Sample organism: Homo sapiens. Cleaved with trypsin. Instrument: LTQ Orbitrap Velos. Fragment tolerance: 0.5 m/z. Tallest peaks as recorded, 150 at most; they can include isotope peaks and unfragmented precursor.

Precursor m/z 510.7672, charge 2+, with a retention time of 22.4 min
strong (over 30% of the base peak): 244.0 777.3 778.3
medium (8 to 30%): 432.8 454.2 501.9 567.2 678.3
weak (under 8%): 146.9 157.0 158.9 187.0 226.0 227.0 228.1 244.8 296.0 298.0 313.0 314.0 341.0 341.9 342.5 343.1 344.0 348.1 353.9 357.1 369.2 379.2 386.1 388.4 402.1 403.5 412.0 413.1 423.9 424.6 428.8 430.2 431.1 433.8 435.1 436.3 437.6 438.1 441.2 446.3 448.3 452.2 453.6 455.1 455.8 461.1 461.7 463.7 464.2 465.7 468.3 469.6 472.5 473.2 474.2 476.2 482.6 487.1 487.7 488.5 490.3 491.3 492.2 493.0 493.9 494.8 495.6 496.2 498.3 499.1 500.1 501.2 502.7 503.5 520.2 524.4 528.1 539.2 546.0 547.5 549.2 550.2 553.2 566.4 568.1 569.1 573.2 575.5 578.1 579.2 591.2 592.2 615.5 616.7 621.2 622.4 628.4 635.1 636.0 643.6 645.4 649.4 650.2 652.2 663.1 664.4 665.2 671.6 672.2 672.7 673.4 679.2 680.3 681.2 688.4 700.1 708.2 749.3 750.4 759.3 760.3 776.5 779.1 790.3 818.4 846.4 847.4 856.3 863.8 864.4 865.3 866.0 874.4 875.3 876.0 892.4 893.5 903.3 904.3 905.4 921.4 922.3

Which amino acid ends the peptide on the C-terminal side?
That is lysine (K).

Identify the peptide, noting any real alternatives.
RPCTYGVPK (near certain)

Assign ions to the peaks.
777.3	b7
244.0	y2
778.3	b7+i
501.9	precursor-H2O^2
432.8	y8^2
678.3	b6
874.4	b8
864.4	y8
423.9	y8-H2O^2
679.2	b6+i
343.1	y3
865.3	y8+i
875.3	b8+i

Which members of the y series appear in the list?
y2, y3 and y8.

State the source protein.
General transcription factor II-I repeat domain-containing protein 1 (GTF2IRD1, Q9UHL9), residues 400 to 408.

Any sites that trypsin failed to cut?
Zero.